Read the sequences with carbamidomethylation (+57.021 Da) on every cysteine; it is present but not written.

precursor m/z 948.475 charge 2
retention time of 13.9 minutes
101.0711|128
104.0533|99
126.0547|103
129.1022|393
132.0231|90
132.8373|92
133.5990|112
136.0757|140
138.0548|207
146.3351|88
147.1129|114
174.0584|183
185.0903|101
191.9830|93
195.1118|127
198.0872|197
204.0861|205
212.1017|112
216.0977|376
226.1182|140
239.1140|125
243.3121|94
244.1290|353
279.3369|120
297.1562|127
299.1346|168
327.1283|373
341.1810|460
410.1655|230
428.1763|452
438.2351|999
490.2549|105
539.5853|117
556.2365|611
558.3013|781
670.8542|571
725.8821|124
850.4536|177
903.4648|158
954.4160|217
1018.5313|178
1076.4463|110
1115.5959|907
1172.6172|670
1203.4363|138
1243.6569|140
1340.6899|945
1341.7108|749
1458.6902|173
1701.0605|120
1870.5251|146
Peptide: (-17.03)-QTSQQPAGPPAQQRPPPQ, probability 99%
Modifications: cyclisation to pyroglutamate on the N-terminus
Elemental formula: C81H126N26O27
Bonds covered: 10 of 17
Stretches of unproven order: Q1-Q4, P10-A11, Q12-R14, P17-Q18
Peak identities:
101.0711|128 "immonium Q"
104.0533|99 "none"
126.0547|103 "none"
129.1022|393 "none"
132.0231|90 "none"
132.8373|92 "none"
133.5990|112 "none"
136.0757|140 "none"
138.0548|207 "none"
146.3351|88 "none"
147.1129|114 "none"
174.0584|183 "none"
185.0903|101 "a2+"
191.9830|93 "none"
195.1118|127 "int(PP)"
198.0872|197 "int(SQ-H2O)"
204.0861|205 "none"
212.1017|112 "none"
216.0977|376 "int(SQ)"
226.1182|140 "y2-H2O+"
239.1140|125 "none"
243.3121|94 "none"
244.1290|353 "y2+"
279.3369|120 "none"
297.1562|127 "int(QPA)"
299.1346|168 "none"
327.1283|373 "none"
341.1810|460 "y3+"
410.1655|230 "b4-H2O+"
428.1763|452 "b4+"
438.2351|999 "y4+"
490.2549|105 "none"
539.5853|117 "none"
556.2365|611 "b5+"
558.3013|781 "y10++"
670.8542|571 "y13++"
725.8821|124 "none"
850.4536|177 "y7+"
903.4648|158 "none"
954.4160|217 "none"
1018.5313|178 "y9+"
1076.4463|110 "none"
1115.5959|907 "y10+"
1172.6172|670 "y11+"
1203.4363|138 "none"
1243.6569|140 "y12+"
1340.6899|945 "none"
1341.7108|749 "none"
1458.6902|173 "none"
1701.0605|120 "none"
1870.5251|146 "none"

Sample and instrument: Taxon: Homo sapiens. Conditions of this sample: run type: fraction series; material: post-mortem brain tissue; clinical group: dementia; fraction: ERLIC fraction 13. Fragmentation technique: HCD.